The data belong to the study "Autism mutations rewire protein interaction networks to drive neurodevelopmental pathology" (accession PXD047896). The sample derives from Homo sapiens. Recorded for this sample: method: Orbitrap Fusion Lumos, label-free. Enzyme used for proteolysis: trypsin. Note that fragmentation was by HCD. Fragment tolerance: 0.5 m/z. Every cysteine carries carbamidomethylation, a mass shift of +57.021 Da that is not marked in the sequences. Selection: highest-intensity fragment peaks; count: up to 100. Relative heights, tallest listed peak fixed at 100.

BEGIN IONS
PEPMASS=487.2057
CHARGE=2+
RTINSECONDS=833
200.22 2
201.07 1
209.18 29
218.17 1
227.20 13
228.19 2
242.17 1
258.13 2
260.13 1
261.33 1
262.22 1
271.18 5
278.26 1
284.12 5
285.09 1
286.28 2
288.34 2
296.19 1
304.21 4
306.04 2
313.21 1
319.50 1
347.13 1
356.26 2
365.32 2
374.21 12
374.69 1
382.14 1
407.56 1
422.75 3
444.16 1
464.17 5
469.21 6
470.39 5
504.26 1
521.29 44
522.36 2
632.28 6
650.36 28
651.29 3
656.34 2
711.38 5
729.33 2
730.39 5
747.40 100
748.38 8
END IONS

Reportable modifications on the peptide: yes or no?
None to report.

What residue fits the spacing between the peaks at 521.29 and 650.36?
A gap of 129.07 fits glutamate (E), residue mass 129.04.

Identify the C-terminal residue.
Arginine (R).

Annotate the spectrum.
747.40: y6 | 521.29: y4 | 209.18: b2-H2O | 650.36: y5 | 227.20: b2 | 374.21: y6²⁺ | 748.38: y6 13C | 632.28: y5-H2O | 464.17: y3 | 730.39: y6-NH3 | 304.21: y2 | 422.75: y7²⁺ | 651.29: y5 13C | 365.32: y6-H2O²⁺ | 522.36: y4 13C

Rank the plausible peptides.
EPPEGCER, high